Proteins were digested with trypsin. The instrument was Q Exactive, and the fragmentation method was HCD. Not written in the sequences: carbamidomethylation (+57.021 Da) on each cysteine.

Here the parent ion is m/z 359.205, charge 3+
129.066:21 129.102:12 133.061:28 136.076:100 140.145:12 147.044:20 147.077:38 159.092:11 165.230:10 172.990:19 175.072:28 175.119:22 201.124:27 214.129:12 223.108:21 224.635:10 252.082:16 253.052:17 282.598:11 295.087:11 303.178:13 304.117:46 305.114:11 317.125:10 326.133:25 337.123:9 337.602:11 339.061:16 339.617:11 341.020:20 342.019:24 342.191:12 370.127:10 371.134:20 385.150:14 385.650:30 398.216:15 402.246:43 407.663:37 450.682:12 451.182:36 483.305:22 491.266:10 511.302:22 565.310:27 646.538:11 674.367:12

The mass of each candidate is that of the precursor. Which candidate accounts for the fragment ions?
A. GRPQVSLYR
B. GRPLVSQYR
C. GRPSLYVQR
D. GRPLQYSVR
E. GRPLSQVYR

Final answer: C, GRPSLYVQR. How many b and y ions match? 2 for A, 2 for B, 8 for C, 2 for D and 4 for E.

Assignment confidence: 0.99
Fragment matches:
136.076 → imm. Y
175.119 → y1
214.129 → b2
303.178 → y2
398.216 → b4
402.246 → y3
483.305 → a5
511.302 → b5
565.310 → y4
674.367 → b6